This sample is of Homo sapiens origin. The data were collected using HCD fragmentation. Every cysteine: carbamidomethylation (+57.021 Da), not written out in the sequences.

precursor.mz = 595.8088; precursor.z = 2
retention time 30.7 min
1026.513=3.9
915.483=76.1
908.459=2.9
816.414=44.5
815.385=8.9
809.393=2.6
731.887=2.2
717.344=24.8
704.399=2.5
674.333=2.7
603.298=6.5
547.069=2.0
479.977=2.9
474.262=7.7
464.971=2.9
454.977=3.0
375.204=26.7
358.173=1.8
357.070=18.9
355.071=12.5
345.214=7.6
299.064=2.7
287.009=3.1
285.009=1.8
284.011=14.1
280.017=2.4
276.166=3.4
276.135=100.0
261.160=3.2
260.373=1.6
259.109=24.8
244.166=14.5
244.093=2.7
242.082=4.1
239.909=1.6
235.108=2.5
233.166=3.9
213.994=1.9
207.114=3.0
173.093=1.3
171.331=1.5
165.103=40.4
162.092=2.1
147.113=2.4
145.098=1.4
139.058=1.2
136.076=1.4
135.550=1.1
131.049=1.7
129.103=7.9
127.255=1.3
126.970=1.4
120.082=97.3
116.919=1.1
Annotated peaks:
  120.082 Imm-F
  129.103 y1-H2O
  147.113 y1
  244.093 int(NE)
  244.166 y2
  259.109 b2-NH3
  276.135 b2
  345.214 y3
  358.173 b3-NH3
  375.204 b3
  603.298 y5
  816.414 y7
  915.483 y8
  1026.513 y9-NH3
Best hit: FQVVNEETPK (high)
PTMs: none; Precursor error: +4.3 ppm; Matched intensity: 67%; Cleavages seen: 6 of 9; Taxon: Homo sapiens; Measured neutral mass: 1189.603 Da; Residues the ladder does not order: F1-Q2, V4-N5